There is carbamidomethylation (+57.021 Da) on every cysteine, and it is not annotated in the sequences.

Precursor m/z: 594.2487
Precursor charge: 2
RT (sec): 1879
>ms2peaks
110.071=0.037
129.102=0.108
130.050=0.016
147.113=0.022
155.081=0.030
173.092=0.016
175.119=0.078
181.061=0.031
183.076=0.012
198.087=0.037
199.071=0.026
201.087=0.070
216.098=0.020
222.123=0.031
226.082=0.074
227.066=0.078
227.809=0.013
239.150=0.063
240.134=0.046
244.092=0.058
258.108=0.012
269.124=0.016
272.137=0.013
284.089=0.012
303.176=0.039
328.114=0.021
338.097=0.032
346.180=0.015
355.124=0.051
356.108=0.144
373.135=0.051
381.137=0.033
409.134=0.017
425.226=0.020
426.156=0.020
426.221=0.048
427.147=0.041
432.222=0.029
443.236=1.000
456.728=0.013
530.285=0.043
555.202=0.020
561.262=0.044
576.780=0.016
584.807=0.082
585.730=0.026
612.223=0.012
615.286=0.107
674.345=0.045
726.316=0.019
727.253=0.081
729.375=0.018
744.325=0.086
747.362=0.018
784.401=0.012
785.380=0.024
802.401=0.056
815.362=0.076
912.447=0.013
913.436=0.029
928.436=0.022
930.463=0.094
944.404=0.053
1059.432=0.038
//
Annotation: y1 at 175.119; y3 at 346.180; y4 at 443.236; y6 at 615.286; y7 at 744.325; y8 at 815.362; y9 at 944.404; y10 at 1059.432; b2 at 244.092; b3 at 373.135; y2-NH3 at 272.137; y4-H2O at 425.226; y7-H2O at 726.316; b2-H2O at 226.082; b2-NH3 at 227.066; b3-H2O at 355.124; b3-NH3 at 356.108; b4-H2O at 426.156; b4-NH3 at 427.147; b5-H2O at 555.202; b6-H2O at 612.223; b7-H2O at 727.253; a2 at 216.098; prec-NH3^2 at 585.730; PG internal at 155.081; EA-CO internal at 173.092; EA-H2O internal at 183.076; EA internal at 201.087; AEG internal at 258.108; PGN internal at 269.124
Match: QDEAEGDPGNR, almost certain, 99%
Molecular formula: C45H70N16O22
Monoisotopic mass: 1186.4851 Da
Cleavages seen: 8 of 10
Source protein: Golgi integral membrane protein 4 (Golim4, Q8BXA1)
Order not fixed by the main ion series: G6-D7, G9-N10
Further peaks fit a co-eluting peptide: QKQQLEEQR [z=2] - y2 at 303.176; y3 at 432.222; y4 at 561.262; y5 at 674.345; y6 at 802.401; y7 at 930.463

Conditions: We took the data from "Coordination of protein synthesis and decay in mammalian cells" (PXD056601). The specimen is from Mus musculus. FASP digestion (TCEP reduction, iodoacetamide alkylation, trypsin/LysC), C18 StageTip desalting; nanoLC on 50 cm C18 column, 150 min gradient, Orbitrap Exploris 480, data-dependent HCD acquisition, label-free quantification. The sample was digested using trypsin. Instrument = Orbitrap Exploris 480; fragmentation = HCD.